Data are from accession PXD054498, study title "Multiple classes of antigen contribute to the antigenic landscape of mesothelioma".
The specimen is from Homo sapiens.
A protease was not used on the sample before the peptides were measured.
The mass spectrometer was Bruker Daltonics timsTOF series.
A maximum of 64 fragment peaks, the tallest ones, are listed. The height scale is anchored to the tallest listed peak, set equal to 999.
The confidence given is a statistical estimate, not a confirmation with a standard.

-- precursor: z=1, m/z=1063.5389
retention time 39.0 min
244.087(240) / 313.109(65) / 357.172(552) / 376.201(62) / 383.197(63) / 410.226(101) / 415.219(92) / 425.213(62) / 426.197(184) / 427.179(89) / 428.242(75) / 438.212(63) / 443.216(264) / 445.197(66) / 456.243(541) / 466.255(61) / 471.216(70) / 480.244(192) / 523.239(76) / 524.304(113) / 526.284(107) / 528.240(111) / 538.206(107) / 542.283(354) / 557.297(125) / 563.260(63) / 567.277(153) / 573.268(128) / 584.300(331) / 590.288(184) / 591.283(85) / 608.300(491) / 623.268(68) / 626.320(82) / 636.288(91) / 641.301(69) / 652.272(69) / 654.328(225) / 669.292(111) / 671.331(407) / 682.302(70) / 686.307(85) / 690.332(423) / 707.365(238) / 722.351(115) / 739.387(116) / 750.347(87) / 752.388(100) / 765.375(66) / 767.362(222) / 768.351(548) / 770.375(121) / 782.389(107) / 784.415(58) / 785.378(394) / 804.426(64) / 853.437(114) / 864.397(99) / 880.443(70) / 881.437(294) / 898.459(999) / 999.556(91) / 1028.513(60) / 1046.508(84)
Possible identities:
* NEIVQSNLF (prob. 0.99)
Precursor mass error: -2.8 ppm
Matched intensity: 62%
Cleavages seen: 7 of 8
Protein match: Dedicator of cytokinesis protein 2 (DOCK2, Q92608)
Taxon: Homo sapiens
Observed mass: 1062.532 Da
Order not fixed by the main ion series: N1-E2
Fragment annotation:
480.244 → y4
608.300 → y5
707.365 → y6
244.087 → b2
357.172 → b3
456.243 → b4
584.300 → b5
671.331 → b6
785.378 → b7
898.459 → b8
590.288 → y5-H2O
591.283 → y5-NH3
690.332 → y6-NH3
567.277 → b5-NH3
767.362 → b7-H2O
768.351 → b7-NH3
880.443 → b8-H2O
881.437 → b8-NH3
428.242 → a4
1046.508 → parent-NH3
443.216 → int. QSNL